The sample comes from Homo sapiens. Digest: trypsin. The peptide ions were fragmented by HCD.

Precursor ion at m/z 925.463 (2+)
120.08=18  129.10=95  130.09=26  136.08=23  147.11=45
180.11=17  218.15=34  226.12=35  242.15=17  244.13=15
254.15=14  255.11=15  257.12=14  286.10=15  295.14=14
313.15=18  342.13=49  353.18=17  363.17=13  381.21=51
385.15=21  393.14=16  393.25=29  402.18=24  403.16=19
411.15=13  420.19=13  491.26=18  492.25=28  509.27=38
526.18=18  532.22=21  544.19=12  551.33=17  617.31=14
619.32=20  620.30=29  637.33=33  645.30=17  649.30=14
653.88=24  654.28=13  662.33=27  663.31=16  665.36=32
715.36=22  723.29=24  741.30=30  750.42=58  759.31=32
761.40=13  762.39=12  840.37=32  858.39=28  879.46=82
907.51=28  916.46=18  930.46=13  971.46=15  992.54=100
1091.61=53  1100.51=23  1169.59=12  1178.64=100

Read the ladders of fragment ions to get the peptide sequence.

The precursor sits at m/z 925.463 with charge 2+, so the neutral mass is 1848.911 Da.

The y ions, taken from the C-terminus, build up from water plus a proton (19.018):
y1 147.11: +128.09 = K
y2 218.15: +71.04 = A
y3 381.21: +163.06 = Y
y4 509.27: +128.06 = Q
y5 637.33: +128.06 = Q
y6 750.42: +113.09 = L/I
y7 879.46: +129.04 = E
y8 992.54: +113.08 = L/I
y9 1091.61: +99.07 = V
y10 1178.64: +87.03 = S
Taking the last y ion from MH+ leaves 671.28 = a stretch that the mass alone does not identify

b-ion series, N-terminus onward, starting at 1.007 (a proton):
b ion 342.13: +341.12 = a stretch that the mass alone does not identify
b ion 544.19: +202.06 = possibly A + M, or D + S
b ion 759.31: +215.12 = possibly K + S
b ion 858.39: +99.08 = V
b ion 971.46: +113.07 = L/I
b ion 1100.51: +129.05 = E

Across the two ladders, b 544.19 to the complement of y 1178.64: 128.10 = K

So far the sequence reads [gap 341.12][gap 202.06]KSVLELQQYAK, with masses in place of the unread parts. L stands for leucine or isoleucine, which have the same mass.

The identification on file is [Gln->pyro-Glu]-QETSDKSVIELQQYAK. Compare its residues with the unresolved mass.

[Gln->pyro-Glu]-QET accounts for the 341.12 gap (calc. 341.122).
SD accounts for the 202.06 gap (calc. 202.059).
The whole peptide comes to 1848.911 Da, against 1848.911 measured.

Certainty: almost certain
Explained peaks: y1-18 (129.10) | y1-17 (130.09) | imm(Y) (136.08) | y1 (147.11) | y2 (218.15) | LQ internal (242.15) | DK internal (244.13) | QQ internal (257.12) | b3 (342.13) | QYA internal (363.17) | y3 (381.21) | b4-18 (411.15) | QQY internal (420.19) | y4-18 (491.26) | y4-17 (492.25) | y4 (509.27) | b5-18 (526.18) | b5 (544.19) | y5-17 (620.30) | y5 (637.33) | y11^2+ (653.88) | b6-18 (654.28) | b12-18^2+ (662.33) | b7-18 (741.30) | y6 (750.42) | b7 (759.31) | b8-18 (840.37) | b8 (858.39) | y7 (879.46) | p-18^2+ (916.46) | b9 (971.46) | y8 (992.54) | y9 (1091.61) | b10 (1100.51) | y10 (1178.64)